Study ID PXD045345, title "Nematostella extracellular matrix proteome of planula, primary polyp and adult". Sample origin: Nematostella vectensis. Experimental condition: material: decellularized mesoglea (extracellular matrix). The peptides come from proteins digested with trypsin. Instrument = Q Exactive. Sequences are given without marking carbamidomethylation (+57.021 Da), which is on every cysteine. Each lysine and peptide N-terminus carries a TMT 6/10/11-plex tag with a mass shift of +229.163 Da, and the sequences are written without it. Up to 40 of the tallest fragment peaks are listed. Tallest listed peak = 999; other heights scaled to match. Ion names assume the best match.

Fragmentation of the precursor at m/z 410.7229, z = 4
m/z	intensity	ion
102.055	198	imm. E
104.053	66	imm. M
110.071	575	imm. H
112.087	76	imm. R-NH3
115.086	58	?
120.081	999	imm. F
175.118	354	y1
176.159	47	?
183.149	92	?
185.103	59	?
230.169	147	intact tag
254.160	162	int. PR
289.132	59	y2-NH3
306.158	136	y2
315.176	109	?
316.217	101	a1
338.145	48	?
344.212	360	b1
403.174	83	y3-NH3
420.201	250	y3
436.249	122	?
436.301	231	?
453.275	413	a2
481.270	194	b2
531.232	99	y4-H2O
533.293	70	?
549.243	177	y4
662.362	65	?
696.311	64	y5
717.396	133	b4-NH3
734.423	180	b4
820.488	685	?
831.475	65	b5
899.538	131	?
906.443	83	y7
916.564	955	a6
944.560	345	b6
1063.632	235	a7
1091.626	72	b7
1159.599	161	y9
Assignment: NHPRPIFENMR, 99%
Modified residues: only the fixed ones | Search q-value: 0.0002 | Source protein: Uncharacterized protein (NEMVEDRAFT_v1g240988, A7RVK1) | Position in protein: 363-373 | Protein's organism: Nematostella vectensis